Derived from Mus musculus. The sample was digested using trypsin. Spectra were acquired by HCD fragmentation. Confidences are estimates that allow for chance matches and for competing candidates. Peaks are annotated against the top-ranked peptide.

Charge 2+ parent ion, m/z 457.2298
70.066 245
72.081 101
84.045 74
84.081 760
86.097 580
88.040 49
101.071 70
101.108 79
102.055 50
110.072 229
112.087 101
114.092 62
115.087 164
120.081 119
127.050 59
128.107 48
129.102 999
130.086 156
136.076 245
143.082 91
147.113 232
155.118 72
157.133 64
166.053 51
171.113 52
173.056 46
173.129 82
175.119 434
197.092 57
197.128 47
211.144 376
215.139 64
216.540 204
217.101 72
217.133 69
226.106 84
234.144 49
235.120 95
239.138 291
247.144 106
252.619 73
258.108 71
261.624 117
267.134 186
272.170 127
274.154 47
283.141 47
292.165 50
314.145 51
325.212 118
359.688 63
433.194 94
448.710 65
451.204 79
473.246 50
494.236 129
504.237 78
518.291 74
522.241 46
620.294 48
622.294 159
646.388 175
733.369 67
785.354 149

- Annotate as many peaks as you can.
  84.045 = imm Q-NH3 | 84.081 = imm K-NH3 | 88.040 = imm D | 101.071 = imm Q | 101.108 = a1 | 112.087 = imm R-NH3 | 120.081 = imm F | 136.076 = imm Y | 175.119 = y1 | 274.154 = b2-H2O | 292.165 = b2 | 448.710 = p-NH3²⁺ | 494.236 = y4 | 622.294 = y5 | 785.354 = y6

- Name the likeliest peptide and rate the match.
  KYQFGDR, 0.95

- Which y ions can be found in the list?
  y1, y4, y5 and y6.

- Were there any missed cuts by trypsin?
  The sequence shows 1: after K1.